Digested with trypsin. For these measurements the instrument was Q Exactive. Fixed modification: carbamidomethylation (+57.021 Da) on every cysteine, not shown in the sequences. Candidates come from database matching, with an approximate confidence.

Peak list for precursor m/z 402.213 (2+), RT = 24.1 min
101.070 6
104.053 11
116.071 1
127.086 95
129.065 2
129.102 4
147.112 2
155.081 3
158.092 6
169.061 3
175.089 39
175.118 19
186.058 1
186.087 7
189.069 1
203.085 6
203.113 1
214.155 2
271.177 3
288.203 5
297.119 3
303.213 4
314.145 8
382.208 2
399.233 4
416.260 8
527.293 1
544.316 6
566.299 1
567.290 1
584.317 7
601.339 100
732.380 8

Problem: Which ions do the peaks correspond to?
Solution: 175.118 [y(1)] | 288.203 [y(2)] | 416.260 [y(3)] | 544.316 [y(4)] | 601.339 [y(5)] | 732.380 [y(6)] | 203.085 [b(2)] | 158.092 [y(1)-NH3] | 271.177 [y(2)-NH3] | 399.233 [y(3)-NH3] | 527.293 [y(4)-NH3] | 584.317 [y(5)-NH3] | 175.089 [a(2)] | 186.087 [int(GQ)] | 189.069 [int(MG)] | 314.145 [int(GQQ)] | 101.070 [imm Q] | 104.053 [imm M]

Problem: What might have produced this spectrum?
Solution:
- AMGQQLR (very high, 99%)